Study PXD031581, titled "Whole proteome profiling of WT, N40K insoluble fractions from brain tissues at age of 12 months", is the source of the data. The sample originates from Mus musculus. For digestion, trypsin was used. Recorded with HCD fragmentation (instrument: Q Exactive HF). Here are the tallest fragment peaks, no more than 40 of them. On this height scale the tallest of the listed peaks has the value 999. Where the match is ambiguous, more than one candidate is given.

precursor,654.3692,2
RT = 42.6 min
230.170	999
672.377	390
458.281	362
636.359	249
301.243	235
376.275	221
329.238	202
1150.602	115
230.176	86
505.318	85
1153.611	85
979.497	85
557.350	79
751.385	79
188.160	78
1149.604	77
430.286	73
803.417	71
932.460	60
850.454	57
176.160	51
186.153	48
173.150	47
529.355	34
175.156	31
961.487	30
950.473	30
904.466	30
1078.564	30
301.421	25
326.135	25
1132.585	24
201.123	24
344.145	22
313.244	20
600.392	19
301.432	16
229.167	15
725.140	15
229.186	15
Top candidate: [TMT6plex]-VEVDMEK[TMT6plex] - confident
Matched intensity: 80%
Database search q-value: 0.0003
What each peak is: 230.170 -> whole tag; 301.243 -> a1; 326.135 -> EVD-H2O internal; 329.238 -> b1; 344.145 -> EVD internal; 376.275 -> y1; 430.286 -> a2; 458.281 -> b2; 505.318 -> y2; 529.355 -> a3; 557.350 -> b3; 636.359 -> y3; 672.377 -> b4; 751.385 -> y4; 803.417 -> b5; 850.454 -> y5; 904.466 -> a6; 932.460 -> b6; 961.487 -> y6-H2O; 979.497 -> y6